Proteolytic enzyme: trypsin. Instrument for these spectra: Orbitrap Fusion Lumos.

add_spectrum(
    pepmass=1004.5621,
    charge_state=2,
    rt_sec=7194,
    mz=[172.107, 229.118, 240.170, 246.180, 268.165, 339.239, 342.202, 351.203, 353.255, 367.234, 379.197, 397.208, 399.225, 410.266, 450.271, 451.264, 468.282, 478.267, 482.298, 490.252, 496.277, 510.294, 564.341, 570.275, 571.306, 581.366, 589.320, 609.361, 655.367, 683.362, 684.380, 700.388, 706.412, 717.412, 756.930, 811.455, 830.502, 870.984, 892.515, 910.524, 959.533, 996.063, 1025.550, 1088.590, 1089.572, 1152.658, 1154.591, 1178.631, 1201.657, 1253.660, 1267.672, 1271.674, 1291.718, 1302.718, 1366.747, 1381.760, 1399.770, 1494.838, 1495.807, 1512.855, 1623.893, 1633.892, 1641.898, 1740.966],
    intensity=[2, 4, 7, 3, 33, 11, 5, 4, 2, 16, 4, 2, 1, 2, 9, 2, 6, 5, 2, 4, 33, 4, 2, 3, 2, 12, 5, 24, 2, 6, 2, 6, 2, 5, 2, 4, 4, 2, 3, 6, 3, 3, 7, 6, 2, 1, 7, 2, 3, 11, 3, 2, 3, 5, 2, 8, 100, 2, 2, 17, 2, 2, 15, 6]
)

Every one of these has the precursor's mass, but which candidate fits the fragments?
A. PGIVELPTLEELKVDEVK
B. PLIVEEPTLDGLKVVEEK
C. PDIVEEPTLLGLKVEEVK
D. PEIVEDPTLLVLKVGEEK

The answer is A. Matches (b and y ions) = 24 for A, 0 for B, 2 for C and 0 for D.

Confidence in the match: 0.99
Marked peaks:
mz,ion
229.12,internal VE
240.17,a3
246.18,y2
268.17,b3
339.24,a4
342.20,internal IVE
367.23,b4
399.23,internal GIVE
468.28,a5
478.27,b5-H2O
490.25,y4
496.28,b5
570.28,internal PTLEE
571.31,y5-H2O
581.37,a6
589.32,y5
609.36,b6
683.36,internal PTLEEL
700.39,y12^2+
706.41,b7
717.41,y6
756.93,y13^2+
830.50,y7
870.98,y15^2+
959.53,y8
996.06,precursor-NH3^2+
1088.59,y9
1178.63,b11
1201.66,y10
1291.72,b12
1302.72,y11
1381.76,y12-H2O
1399.77,y12
1494.84,y13-H2O
1512.86,y13
1623.89,y14-H2O
1633.89,b15
1641.90,y14
1740.97,y15